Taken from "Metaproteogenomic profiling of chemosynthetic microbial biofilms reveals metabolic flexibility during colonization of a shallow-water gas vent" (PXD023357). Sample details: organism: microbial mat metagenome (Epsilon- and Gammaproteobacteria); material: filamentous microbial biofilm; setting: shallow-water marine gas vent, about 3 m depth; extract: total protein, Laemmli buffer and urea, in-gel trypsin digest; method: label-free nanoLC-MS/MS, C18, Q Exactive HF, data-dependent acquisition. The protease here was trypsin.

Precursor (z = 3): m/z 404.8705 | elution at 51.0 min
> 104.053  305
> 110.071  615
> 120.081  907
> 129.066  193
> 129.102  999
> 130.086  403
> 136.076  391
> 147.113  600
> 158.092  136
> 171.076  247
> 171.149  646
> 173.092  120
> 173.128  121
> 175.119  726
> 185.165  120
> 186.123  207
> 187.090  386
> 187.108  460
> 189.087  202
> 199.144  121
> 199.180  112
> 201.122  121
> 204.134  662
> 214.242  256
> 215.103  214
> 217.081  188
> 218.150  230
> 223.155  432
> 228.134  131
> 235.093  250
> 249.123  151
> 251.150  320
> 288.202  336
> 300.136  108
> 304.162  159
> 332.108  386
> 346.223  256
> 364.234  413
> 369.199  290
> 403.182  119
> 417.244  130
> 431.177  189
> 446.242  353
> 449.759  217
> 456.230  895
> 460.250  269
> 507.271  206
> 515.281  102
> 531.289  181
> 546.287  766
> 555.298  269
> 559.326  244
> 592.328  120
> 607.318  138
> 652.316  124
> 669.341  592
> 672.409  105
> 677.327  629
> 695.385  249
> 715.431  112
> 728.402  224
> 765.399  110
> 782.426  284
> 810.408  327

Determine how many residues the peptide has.
It has 11 residues.

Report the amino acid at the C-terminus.
Arginine, R.

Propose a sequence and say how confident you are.
  TDDVINVSGHR (confidence 99%)

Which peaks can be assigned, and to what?
110.071 [imm H] | 158.092 [y1-NH3] | 175.119 [y1] | 189.087 [a2] | 217.081 [b2] | 332.108 [b3] | 369.199 [y3] | 403.182 [a4] | 431.177 [b4] | 456.230 [y4] | 555.298 [y5] | 652.316 [y6-NH3] | 669.341 [y6] | 765.399 [y7-NH3] | 782.426 [y7]

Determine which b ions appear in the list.
b2, b3 and b4.

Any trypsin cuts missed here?
No site was missed.